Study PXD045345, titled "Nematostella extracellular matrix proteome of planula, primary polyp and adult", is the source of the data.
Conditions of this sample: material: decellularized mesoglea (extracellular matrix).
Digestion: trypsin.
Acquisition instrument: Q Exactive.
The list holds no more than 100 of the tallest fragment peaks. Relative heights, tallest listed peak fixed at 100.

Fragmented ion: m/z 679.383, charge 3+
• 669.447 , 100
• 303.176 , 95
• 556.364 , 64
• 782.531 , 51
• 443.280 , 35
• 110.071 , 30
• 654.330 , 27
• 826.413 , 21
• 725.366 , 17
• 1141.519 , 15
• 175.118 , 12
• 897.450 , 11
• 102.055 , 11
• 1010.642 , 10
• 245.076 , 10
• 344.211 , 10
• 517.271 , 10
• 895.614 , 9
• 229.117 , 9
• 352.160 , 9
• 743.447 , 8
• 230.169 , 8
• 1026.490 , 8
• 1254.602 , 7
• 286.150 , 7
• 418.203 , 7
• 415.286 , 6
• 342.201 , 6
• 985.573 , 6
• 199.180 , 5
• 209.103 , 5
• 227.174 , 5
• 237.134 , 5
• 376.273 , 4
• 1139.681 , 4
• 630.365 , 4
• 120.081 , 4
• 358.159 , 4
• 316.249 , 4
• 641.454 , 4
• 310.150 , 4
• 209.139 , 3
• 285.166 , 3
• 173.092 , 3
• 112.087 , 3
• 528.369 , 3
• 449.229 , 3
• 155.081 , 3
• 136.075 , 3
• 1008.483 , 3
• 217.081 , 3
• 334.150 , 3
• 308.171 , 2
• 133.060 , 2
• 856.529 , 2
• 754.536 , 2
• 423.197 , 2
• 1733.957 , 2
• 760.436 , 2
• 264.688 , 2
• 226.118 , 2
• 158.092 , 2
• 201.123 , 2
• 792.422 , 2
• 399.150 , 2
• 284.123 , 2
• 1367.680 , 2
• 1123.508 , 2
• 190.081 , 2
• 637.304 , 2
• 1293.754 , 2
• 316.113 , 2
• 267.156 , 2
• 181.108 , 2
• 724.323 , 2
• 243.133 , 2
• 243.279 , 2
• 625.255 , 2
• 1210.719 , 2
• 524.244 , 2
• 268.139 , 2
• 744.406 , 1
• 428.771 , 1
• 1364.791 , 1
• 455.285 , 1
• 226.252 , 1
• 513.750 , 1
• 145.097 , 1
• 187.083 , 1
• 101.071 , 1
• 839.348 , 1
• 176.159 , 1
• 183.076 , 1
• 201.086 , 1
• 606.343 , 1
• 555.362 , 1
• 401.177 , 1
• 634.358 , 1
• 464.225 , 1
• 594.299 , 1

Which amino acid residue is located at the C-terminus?
That is arginine (R).

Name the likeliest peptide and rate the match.
[TMT6plex]-NVILIIDEATAHVDQR
Match confidence: secure

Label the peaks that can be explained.
101.07 is imm Q; 102.06 is imm E; 110.07 is imm H; 112.09 is imm R-17; 145.10 is int(AT-28); 155.08 is int(AT-18); 158.09 is y1-17; 173.09 is int(AT); 175.12 is y1; 181.11 is int(AH-28); 183.08 is int(EA-18); 199.18 is int(IL-28); 201.09 is int(EA); 201.12 is int(ID-28); 209.10 is int(AH); 209.14 is int(HV-28); 217.08 is int(DE-28); 227.17 is int(IL); 229.12 is int(ID); 230.17 is cleaved tag; 237.13 is int(HV); 245.08 is int(DE); 285.17 is y2-18; 286.15 is y2-17; 303.18 is y2; 308.17 is int(AHV); 310.15 is int(TAH); 316.11 is int(DEA); 342.20 is int(IID); 344.21 is b1; 352.16 is int(HVD); 358.16 is int(IDE); 401.18 is y3-17; 415.29 is a2; 418.20 is y3; 423.20 is int(AHVD); 443.28 is b2; 449.23 is y8(2+); 455.29 is int(LIID); 513.75 is y9(2+); 517.27 is y4; 528.37 is a3; 556.36 is b3; 637.30 is y5-17; 641.45 is a4; 654.33 is y5; 669.45 is b4; 725.37 is y6; 754.54 is a5; 760.44 is b12(2+); 782.53 is b5; 826.41 is y7; 895.61 is b6; 897.45 is y8; 1008.48 is y9-18; 1010.64 is b7; 1026.49 is y9; 1123.51 is y10-18; 1139.68 is b8; 1141.52 is y10; 1210.72 is b9; 1254.60 is y11; 1293.75 is b10-18; 1364.79 is b11-18; 1367.68 is y12; 1733.96 is b14

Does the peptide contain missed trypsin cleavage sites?
It has none.

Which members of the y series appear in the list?
y1, y2, y3, y4, y5, y6, y7, y8, y9, y10, y11 and y12.

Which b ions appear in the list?
b1, b2, b3, b4, b5, b6, b7, b8, b9, b12 and b14.